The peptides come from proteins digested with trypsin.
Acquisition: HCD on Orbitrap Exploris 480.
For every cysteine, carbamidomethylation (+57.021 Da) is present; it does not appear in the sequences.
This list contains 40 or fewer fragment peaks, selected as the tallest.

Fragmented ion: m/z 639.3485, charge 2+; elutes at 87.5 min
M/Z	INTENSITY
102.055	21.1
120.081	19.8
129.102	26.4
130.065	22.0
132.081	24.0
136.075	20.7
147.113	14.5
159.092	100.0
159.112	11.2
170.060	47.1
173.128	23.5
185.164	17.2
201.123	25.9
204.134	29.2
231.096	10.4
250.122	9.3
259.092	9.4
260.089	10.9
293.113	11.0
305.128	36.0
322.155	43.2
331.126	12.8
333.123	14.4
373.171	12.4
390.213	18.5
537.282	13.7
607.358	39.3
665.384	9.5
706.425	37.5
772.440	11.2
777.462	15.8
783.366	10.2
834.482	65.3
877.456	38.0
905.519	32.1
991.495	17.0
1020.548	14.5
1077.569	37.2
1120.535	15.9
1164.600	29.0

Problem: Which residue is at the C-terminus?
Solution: R = arginine.

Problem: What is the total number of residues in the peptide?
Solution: Its length is 13 residues.

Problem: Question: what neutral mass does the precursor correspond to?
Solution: Evaluating 2 × (m/z − 1.00728) gives 1276.682 Da.

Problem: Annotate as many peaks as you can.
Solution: 607.358: y5 | 706.425: y6 +V | 777.462: y7 +A | 834.482: y8 +G | 905.519: y9 +A | 1020.548: y10 +D | 1077.569: y11 +G | 1164.600: y12 +S | 201.123: b2 +LS | 373.171: b4 +GD | 173.128: a2 | 260.089: SGD internal | 331.126: SGDA internal | 120.081: imm. F

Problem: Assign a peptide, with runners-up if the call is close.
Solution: LSGDAGAVFATIR
Match confidence: 0.99
Further peaks fit a co-eluting peptide: WYEESVENPDKFWGK [z=3] - 147.113: y1 | 204.134: y2 | 390.213: y3 | 537.282: y4 | 877.456: y7 | 991.495: y8 | 1120.535: y9